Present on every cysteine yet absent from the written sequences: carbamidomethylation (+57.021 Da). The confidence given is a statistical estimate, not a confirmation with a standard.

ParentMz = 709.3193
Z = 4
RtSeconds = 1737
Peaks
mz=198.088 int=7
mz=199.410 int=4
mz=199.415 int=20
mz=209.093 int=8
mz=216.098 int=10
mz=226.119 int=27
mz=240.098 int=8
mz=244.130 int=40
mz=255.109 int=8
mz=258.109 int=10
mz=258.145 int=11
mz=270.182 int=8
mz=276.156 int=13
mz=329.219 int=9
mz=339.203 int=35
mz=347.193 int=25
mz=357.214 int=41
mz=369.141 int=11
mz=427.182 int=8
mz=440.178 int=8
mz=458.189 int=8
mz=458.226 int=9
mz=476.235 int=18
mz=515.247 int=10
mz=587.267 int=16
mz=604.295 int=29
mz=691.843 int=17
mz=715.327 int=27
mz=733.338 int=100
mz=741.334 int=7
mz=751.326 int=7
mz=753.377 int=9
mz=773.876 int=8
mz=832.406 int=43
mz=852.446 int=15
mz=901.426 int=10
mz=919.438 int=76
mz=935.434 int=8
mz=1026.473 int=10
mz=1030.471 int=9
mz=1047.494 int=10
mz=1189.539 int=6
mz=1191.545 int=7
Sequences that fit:
1. DKLPS[+79.9663]TEVKEDSAYGSQSVEQEAEK [tentative, 50%]
2. DKLPST[+79.9663]EVKEDSAYGSQSVEQEAEK [tentative, 45%]
Same sequence; the site is what is uncertain.
Source protein: Isoform 4 of Nuclear factor NF-kappa-B p100 subunit (NFKB2, Q00653-4); Residues: 854-878; Protein's organism: Homo sapiens; Precursor neutral mass: 2833.248 Da
Annotated peaks, assuming the first: y2 = 276.156 | y3 = 347.193 | y4 = 476.235 | y5 = 604.295 | y6 = 733.338 | y7 = 832.406 | y8 = 919.438 | y9 = 1047.494 | y11 = 1191.545 | b2 = 244.130 | b3 = 357.214 | y2-H2O = 258.145 | y4-H2O = 458.226 | y5-NH3 = 587.267 | y6-H2O = 715.327 | y8-H2O = 901.426 | y9-NH3 = 1030.471 | y9-H2O++ = 515.247 | b2-H2O = 226.119 | b3-H2O = 339.203 | b7-H3PO4 = 753.377 | b8-H3PO4 = 852.446 | b13-H3PO4++ = 691.843 | a3 = 329.219 | internal-SQ-H2O = 198.088 | internal-SQ = 216.098 | internal-EQ-H2O = 240.098 | internal-EQ = 258.109 | internal-EQEA = 458.189

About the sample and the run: The sample comes from Homo sapiens. Sample details: strain: U2OS; material: cells; genotype: stable HA-RelA expression; treatment: etoposide; dose: 50 µM; time: 30 min; medium: DMEM with 10% FBS; extract: anti-HA RelA immunoprecipitation, TiO2 phosphopeptide enrichment. Protein digestion was performed with trypsin. Spectra were acquired by HCD fragmentation; the instrument was Q Exactive HF.